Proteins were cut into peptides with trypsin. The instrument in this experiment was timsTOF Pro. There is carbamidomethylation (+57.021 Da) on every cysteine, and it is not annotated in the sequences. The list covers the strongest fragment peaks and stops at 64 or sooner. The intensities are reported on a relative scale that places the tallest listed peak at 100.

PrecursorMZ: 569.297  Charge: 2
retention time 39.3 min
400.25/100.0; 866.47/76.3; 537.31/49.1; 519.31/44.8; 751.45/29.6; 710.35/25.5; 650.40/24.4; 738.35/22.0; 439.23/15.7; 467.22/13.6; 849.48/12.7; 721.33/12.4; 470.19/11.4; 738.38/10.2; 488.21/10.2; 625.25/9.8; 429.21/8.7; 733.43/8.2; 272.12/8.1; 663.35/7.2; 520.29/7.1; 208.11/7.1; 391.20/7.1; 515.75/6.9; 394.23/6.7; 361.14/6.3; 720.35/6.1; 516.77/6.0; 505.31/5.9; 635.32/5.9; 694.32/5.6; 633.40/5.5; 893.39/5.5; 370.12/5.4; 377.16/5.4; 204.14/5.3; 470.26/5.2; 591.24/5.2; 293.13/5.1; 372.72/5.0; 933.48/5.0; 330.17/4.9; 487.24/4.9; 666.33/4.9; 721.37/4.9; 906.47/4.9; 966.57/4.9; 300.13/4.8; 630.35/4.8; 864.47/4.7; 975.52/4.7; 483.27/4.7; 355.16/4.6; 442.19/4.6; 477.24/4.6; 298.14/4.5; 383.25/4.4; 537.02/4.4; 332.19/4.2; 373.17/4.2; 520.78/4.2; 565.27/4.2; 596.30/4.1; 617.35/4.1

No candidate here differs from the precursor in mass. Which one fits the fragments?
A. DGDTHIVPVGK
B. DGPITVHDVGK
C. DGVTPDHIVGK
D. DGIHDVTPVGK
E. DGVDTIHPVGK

Candidate E.

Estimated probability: 0.99
Interpreted peaks: 400.25 -> y4, 866.47 -> y8, 537.31 -> y5, 751.45 -> y7, 710.35 -> a7, 650.40 -> y6, 738.35 -> b7, 470.19 -> b5-H2O, 488.21 -> b5, 733.43 -> y7-H2O, 272.12 -> b3, 520.29 -> y5-NH3, 204.14 -> y2, 330.17 -> int DTI, 487.24 -> b10-H2O++, 483.27 -> y9++, 373.17 -> int GVDT